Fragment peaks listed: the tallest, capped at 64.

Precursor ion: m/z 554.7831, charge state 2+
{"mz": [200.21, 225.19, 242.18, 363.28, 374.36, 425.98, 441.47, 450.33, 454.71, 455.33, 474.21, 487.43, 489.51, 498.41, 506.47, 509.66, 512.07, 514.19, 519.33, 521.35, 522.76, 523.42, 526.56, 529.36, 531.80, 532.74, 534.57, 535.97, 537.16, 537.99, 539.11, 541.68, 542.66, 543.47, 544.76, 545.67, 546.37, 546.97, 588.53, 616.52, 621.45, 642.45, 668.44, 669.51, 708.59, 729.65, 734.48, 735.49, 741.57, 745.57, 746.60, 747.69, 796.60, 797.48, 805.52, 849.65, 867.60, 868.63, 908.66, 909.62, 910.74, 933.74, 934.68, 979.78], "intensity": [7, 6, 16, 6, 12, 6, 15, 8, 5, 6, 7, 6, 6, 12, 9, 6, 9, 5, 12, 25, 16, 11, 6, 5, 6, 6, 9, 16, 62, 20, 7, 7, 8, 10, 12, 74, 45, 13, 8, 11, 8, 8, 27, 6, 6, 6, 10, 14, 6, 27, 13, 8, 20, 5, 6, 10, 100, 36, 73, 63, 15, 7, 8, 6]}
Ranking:
- LQAQFAQM(ox)R | 99%
Elemental formula: C47H77N15O14S | Bond coverage: 7 of 8 | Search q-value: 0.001 | Taxon: Selaginella moellendorffii | Stretches of unproven order: Q7-M8
Marked peaks: 450.33 is y3, 521.35 is y4, 668.44 is y5, 796.60 is y6, 867.60 is y7, 498.41 is y8^2+, 242.18 is b2, 441.47 is b4, 588.53 is b5, 934.68 is b8, 225.19 is b2-17, 642.45 is b6-17, 545.67 is p-18^2+, 669.51 is y5 isotope, 797.48 is y6 isotope, 868.63 is y7 isotope

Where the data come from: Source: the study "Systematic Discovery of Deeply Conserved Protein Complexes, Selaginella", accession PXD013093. Sampled organism(s): Selaginella moellendorffii. Conditions of this sample: run type: fraction series; material: green tissue; extract: native protein extract, size exclusion chromatography; fraction: SEC fraction 12. The proteins were cleaved with trypsin. MS/MS acquired on Orbitrap Fusion Lumos. Fragment tolerance: 0.5 m/z.